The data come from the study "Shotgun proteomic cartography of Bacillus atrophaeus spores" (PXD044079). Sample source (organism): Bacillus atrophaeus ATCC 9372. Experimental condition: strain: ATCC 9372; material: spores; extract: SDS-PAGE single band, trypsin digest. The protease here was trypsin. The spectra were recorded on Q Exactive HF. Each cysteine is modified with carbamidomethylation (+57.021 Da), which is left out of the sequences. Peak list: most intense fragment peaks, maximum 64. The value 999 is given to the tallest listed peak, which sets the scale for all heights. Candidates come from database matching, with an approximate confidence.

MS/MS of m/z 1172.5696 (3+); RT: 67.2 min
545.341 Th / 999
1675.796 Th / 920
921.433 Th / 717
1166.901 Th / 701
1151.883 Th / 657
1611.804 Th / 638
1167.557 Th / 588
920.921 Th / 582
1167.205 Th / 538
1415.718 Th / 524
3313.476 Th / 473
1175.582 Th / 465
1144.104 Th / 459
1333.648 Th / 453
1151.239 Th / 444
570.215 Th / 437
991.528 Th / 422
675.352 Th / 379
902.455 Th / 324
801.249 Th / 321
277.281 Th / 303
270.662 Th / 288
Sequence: EDNQTVYGMKPSQPHKPLQSM(+15.99)TDINDGLISR
Estimated confidence: toss-up, 60%
Could also be: anything else [toss-up, 40%]
Precursor neutral mass: 3514.687 Da
Interpreted peaks: {"545.341": "y5", "1675.796": "y15", "1611.804": "y15-CH4SO", "920.921": "b16^2", "1175.582": "y21^2", "1333.648": "y24^2", "570.215": "b5-H2O", "675.352": "internal PSQPHK", "902.455": "y16^2"}